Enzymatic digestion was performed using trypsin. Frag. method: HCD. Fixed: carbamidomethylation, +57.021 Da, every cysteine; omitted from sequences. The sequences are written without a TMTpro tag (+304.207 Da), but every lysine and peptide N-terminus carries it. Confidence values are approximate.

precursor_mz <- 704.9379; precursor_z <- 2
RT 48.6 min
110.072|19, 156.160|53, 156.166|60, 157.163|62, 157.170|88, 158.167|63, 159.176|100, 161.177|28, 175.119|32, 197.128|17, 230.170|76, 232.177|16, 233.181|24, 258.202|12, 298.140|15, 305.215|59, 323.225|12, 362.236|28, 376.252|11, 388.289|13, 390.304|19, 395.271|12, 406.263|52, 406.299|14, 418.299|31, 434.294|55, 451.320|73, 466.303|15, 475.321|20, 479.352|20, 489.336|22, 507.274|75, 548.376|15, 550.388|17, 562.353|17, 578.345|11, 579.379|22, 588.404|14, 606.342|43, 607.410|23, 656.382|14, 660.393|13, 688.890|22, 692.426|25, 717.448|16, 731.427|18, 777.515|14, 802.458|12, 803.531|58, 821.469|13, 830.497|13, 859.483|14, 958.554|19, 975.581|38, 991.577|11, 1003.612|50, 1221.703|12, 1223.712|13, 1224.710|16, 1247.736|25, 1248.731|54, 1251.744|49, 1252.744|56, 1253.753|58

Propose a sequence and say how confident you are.
* SDVPGVVK, highly likely

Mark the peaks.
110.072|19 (?), 156.160|53 (?), 156.166|60 (?), 157.163|62 (?), 157.170|88 (?), 158.167|63 (?), 159.176|100 (?), 161.177|28 (?), 175.119|32 (?), 197.128|17 (?), 230.170|76 (?), 232.177|16 (?), 233.181|24 (?), 258.202|12 (?), 298.140|15 (?), 305.215|59 (cleaved tag), 323.225|12 (?), 362.236|28 (?), 376.252|11 (?), 388.289|13 (?), 390.304|19 (?), 395.271|12 (?), 406.263|52 (?), 406.299|14 (?), 418.299|31 (?), 434.294|55 (y1-NH3), 451.320|73 (y1), 466.303|15 (?), 475.321|20 (?), 479.352|20 (?), 489.336|22 (?), 507.274|75 (b2), 548.376|15 (?), 550.388|17 (y2), 562.353|17 (?), 578.345|11 (a3), 579.379|22 (?), 588.404|14 (?), 606.342|43 (b3), 607.410|23 (?), 656.382|14 (?), 660.393|13 (?), 688.890|22 (?), 692.426|25 (?), 717.448|16 (?), 731.427|18 (?), 777.515|14 (?), 802.458|12 (?), 803.531|58 (y5), 821.469|13 (?), 830.497|13 (?), 859.483|14 (b6), 958.554|19 (b7), 975.581|38 (?), 991.577|11 (?), 1003.612|50 (?), 1221.703|12 (?), 1223.712|13 (?), 1224.710|16 (?), 1247.736|25 (?), 1248.731|54 (?), 1251.744|49 (?), 1252.744|56 (?), 1253.753|58 (?)

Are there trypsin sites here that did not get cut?
The peptide contains none.